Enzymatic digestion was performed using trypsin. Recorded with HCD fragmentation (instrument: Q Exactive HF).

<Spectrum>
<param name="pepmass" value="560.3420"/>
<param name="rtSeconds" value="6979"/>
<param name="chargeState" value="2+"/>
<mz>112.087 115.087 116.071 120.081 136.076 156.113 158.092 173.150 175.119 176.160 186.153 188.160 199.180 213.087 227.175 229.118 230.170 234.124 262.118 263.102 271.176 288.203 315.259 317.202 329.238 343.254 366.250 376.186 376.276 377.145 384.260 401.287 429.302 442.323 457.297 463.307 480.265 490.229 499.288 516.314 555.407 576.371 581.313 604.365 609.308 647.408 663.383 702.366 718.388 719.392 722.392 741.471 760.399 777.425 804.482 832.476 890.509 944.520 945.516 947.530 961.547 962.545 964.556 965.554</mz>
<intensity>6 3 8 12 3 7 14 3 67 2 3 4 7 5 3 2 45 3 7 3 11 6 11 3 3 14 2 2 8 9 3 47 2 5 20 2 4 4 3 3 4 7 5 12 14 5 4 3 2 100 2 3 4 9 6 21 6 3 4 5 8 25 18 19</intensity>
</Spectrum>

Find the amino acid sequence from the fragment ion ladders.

The neutral mass of the precursor (m/z 560.3420, 2+) is 1118.669 Da.

y-ion ladder, read starting at the C-terminus, from H2O plus a proton (19.018):
y1 175.119: +156.101 = R
y2 288.203: +113.084 = L/I
y3 401.287: +113.084 = L/I
y4 516.314: +115.027 = D
y5 663.383: +147.069 = F
y6 777.425: +114.042 = N
What is left from the last y ion to MH+: 342.25 = L/I with the terminal +229.16

In the b series, reading runs from the N-terminus and begins at a proton (1.007):
b1 343.254: +342.247 = L/I with the terminal +229.16
b2 457.297: +114.043 = N
b3 604.365: +147.068 = F
b4 719.392: +115.027 = D
b5 832.476: +113.084 = L/I
From the last b ion up to MH+ less water: 269.19 = a mass that would fit L/I + R

With a calculated mass of 1118.665 Da, (tmt)-LNFDLLR is the matched peptide. The masses do not tell L from I, so that choice is not read from the ladders.

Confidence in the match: confident
Annotated peaks: y1 (175.12), y2 (288.20), y3 (401.29), y4 (516.31), y5 (663.38), y6 (777.43), b1 (343.25), b2 (457.30), b3 (604.37), b4 (719.39), b5 (832.48), y1-NH3 (158.09), y2-NH3 (271.18), y3-NH3 (384.26), y4-NH3 (499.29), y6-NH3 (760.40), b4-NH3 (702.37), a1 (315.26), a2 (429.30), a3 (576.37), a5 (804.48), LL-CO internal (199.18), LL internal (227.18), DL internal (229.12), NF-CO internal (234.12), NF internal (262.12), FD internal (263.10), FDL internal (376.19), NFD internal (377.15), NFDL internal (490.23), imm(R-NH3) (112.09), imm(F) (120.08), tag ion (230.17)